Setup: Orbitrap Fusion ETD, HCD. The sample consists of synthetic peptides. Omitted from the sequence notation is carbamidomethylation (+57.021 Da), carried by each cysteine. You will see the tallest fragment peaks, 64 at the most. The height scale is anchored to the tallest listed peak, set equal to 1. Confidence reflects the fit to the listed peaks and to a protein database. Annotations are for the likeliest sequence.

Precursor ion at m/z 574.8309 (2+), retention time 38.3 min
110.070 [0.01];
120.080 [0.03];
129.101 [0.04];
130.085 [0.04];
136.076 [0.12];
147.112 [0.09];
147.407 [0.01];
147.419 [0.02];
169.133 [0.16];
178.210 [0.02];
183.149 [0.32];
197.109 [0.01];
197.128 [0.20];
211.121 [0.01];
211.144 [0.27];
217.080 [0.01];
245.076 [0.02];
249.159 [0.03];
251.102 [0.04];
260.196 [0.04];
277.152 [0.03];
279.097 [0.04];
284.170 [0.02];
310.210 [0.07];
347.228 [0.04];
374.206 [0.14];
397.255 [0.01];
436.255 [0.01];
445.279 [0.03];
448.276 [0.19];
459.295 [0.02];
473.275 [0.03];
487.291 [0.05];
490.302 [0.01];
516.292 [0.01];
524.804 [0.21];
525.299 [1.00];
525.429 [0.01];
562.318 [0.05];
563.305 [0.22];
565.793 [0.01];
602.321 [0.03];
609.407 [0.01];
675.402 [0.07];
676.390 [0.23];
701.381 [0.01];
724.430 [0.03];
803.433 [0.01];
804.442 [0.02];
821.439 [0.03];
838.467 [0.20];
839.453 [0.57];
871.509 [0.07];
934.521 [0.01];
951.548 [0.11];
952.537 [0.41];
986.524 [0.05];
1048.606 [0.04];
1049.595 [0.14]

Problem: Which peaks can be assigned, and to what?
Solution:
147.112	y1 +K
260.196	y2 +L
347.228	y3 +S
448.276	y4 +T
563.305	y5 +N(+0.98)
676.390	y6 +L
839.453	y7 +Y
952.537	y8 +L
1049.595	y9 +P
525.299	y9(2+)
197.128	b2 +VP
310.210	b3 +L
473.275	b4 +Y
701.381	b6 +LN(+0.98)
129.101	y1-H2O
130.085	y1-NH3
821.439	y7-H2O
934.521	y8-H2O
516.292	y9-H2O(2+)
169.133	a2
445.279	a4
183.149	int(PL-CO)
211.144	int(PL)
217.080	int(N(+0.98)T)
249.159	int(LY-CO)
277.152	int(LY)
374.206	int(PLY)
487.291	int(PLYL)
602.321	int(PLYLN(+0.98))
136.076	Y immonium

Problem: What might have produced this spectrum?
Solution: VPLYLN(+0.98)TSLK
How sure: high, 98%

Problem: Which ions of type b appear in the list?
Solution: b2, b3, b4 and b6.

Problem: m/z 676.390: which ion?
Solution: The signal at m/z 676.390 is annotated y6: the last 6 residues (LNTSLK), charge 1+.